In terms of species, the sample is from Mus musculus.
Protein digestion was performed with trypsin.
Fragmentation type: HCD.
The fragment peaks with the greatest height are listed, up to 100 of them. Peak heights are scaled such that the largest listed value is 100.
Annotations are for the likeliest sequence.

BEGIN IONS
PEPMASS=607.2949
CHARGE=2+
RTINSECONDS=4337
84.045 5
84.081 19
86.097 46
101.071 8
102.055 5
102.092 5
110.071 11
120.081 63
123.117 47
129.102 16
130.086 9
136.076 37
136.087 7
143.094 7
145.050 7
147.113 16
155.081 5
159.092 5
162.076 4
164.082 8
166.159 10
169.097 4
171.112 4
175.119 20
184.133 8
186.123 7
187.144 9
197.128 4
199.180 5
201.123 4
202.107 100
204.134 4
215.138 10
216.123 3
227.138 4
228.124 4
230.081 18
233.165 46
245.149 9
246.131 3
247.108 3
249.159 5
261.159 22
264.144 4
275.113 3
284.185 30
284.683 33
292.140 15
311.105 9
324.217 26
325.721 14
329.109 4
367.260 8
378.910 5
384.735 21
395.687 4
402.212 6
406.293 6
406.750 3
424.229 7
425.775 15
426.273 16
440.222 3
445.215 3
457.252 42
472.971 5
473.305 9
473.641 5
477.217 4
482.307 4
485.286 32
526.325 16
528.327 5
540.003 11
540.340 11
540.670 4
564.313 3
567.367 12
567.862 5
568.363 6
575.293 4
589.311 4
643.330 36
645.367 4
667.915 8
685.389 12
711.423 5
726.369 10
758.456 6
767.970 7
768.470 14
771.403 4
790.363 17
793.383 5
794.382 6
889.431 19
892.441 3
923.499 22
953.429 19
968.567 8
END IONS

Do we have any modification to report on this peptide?
Yes, report oxidation on M4.

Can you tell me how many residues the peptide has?
It contains 9 residues.

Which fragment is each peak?
120.081 is imm F, 233.165 is a2, 86.097 is imm L/I, 457.252 is y4, 136.076 is imm Y, 643.330 is y5, 261.159 is b2, 175.119 is y1, 889.431 is y7-CH4SO, 953.429 is y7, 790.363 is y6, 726.369 is y6-CH4SO, 159.092 is imm W, 477.217 is y7++, 575.293 is parent-CH4SO++, 395.687 is y6++, 440.222 is y4-NH3

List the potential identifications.
FLYM(ox)WPNAR
Certainty: 99%